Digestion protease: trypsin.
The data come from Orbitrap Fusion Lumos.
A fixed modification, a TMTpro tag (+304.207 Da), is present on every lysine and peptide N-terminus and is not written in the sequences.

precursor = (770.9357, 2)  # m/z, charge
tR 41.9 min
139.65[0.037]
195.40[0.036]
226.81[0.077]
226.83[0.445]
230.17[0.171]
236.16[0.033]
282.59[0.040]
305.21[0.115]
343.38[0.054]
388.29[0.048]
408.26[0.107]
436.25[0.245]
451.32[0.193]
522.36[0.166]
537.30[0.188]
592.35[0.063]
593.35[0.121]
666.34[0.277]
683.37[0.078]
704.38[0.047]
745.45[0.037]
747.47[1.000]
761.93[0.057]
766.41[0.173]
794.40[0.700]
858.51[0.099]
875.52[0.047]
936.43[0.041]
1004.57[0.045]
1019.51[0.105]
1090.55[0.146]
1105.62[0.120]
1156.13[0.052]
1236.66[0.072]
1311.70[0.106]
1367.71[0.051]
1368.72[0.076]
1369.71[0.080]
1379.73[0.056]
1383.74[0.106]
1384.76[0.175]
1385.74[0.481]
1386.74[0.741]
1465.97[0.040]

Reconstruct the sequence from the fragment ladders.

At charge 2+, a precursor m/z of 770.9357 gives a neutral mass of 1539.857 Da.

y series, C-terminal residue first, counted from water plus a proton (19.018):
y1 451.32: +432.30 = K(+304.21)
y2 522.36: +71.04 = A
y4 747.47: +225.11 = a gap consistent with P + Q
y5 875.52: +128.05 = Q
y6 1004.57: +129.05 = a gap consistent with E
y7 1105.62: +101.05 = T
Intact peptide (MH+) less the final y ion: 435.24 = M with the terminal +304.21

b series, read from the N-terminus, beginning at a proton (1.007):
b1 436.25: +435.24 = M with the terminal +304.21
b2 537.30: +101.05 = T
b3 666.34: +129.04 = a gap consistent with E
b4 794.40: +128.06 = Q
b6 1019.51: +225.11 = a gap consistent with P + Q
b7 1090.55: +71.04 = A
Step from the final b ion to the whole peptide (MH+ - H2O): 432.30 = K(+304.21)

Partial sequence: MT(129.04 Da)Q(225.11 Da)AK.

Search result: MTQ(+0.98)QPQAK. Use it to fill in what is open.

Q(+0.98) weighs 129.043, for the gap of 129.04.
PQ weighs 225.111, for the gap of 225.11.
The peptide's calculated mass is 1539.858 Da.

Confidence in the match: 0.99
Assigned peaks: [(305.21, "intact tag"), (408.26, "a1"), (436.25, "b1"), (451.32, "y1"), (522.36, "y2"), (537.30, "b2"), (666.34, "b3"), (747.47, "y4"), (761.93, "prec-H2O++"), (766.41, "a4"), (794.40, "b4"), (858.51, "y5-NH3"), (875.52, "y5"), (1004.57, "y6"), (1019.51, "b6"), (1090.55, "b7"), (1105.62, "y7")]